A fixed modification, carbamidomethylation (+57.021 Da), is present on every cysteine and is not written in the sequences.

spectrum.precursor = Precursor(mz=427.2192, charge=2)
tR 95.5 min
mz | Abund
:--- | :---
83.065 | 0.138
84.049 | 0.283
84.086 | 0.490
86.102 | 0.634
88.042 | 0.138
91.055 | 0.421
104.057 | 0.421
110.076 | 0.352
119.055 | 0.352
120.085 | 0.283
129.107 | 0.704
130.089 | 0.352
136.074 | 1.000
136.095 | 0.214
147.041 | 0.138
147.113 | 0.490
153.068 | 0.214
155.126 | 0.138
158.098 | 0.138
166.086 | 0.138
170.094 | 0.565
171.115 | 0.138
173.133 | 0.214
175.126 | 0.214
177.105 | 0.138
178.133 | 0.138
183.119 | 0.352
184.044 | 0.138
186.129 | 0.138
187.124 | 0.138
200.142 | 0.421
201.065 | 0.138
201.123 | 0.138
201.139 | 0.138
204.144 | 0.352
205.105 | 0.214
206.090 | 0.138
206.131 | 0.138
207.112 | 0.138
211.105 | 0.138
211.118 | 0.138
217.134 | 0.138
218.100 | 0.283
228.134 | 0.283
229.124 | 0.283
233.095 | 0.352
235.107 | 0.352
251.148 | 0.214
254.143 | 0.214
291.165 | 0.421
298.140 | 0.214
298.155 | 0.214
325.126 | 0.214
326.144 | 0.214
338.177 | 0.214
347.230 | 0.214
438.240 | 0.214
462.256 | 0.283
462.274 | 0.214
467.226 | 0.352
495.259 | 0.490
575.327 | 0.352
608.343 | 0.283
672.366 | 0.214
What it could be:
1) NMLGFSGK [99%]
Modifications: none | Molecular formula: C37H60N10O11S | Monoisotopic mass: 852.4164 Da | Mass error: +8.7 ppm | Share of listed intensity explained: 15% | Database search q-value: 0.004 | From protein: Purine nucleoside phosphorylase DeoD-type (deoD, P56463) | Organism: Helicobacter pylori | Observed mass: 852.424 Da
Labelled peaks:
ion	m/z
y1-NH3	130.089
y1	147.113
y4-NH3^2	211.105
a2	218.100
y3	291.165
y4	438.240
y5	495.259
y6	608.343

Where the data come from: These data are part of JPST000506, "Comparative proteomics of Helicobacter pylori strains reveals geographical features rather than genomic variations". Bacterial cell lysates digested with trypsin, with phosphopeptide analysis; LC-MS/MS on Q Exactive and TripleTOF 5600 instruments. Recorded for this sample: organism: Helicobacter pylori. Enzyme used for proteolysis: trypsin.